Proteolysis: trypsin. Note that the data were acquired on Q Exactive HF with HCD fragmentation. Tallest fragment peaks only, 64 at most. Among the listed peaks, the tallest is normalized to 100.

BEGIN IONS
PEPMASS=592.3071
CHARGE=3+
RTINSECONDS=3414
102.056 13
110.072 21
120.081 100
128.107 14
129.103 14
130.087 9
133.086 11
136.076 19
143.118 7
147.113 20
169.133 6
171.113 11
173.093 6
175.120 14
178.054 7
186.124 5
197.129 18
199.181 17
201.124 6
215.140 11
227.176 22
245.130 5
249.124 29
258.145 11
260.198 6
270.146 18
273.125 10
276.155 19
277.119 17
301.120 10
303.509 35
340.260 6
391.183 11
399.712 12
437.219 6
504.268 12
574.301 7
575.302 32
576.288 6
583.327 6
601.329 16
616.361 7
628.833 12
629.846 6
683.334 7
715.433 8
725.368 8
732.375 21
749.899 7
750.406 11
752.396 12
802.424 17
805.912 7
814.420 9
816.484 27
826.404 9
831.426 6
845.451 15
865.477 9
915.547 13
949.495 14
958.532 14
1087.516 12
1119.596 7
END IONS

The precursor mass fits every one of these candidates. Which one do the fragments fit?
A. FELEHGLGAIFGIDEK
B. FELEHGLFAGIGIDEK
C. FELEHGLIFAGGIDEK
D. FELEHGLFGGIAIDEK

Option D, FELEHGLFGGIAIDEK.

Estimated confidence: 0.99
Peaks accounted for: Imm-F at 120.081, y5 at 575.302, a2 at 249.124, Imm-H at 110.072, y1 at 147.113, y2 at 276.155, b2 at 277.119, y8 at 802.424, y9 at 949.495, y1-H2O at 129.103, Imm-E at 102.056, y4 at 504.268, b10 at 1087.516, y12++ at 628.833, y3 at 391.183, y14++ 13C at 750.406, y2-H2O at 258.145, internal GL at 171.113, y1-NH3 at 130.087, b7 at 826.404, y15++ at 814.420, internal GL-CO at 143.118, y11 at 1119.596, y14++ at 749.899, y15-NH3++ at 805.912
Probably co-isolated: ILLLMGPVSGGK, 2+, precursor 592.86. Ions: b2 at 227.176, b3 at 340.260, y7 at 601.329, y8 at 732.375, y9 at 845.451, y10 at 958.532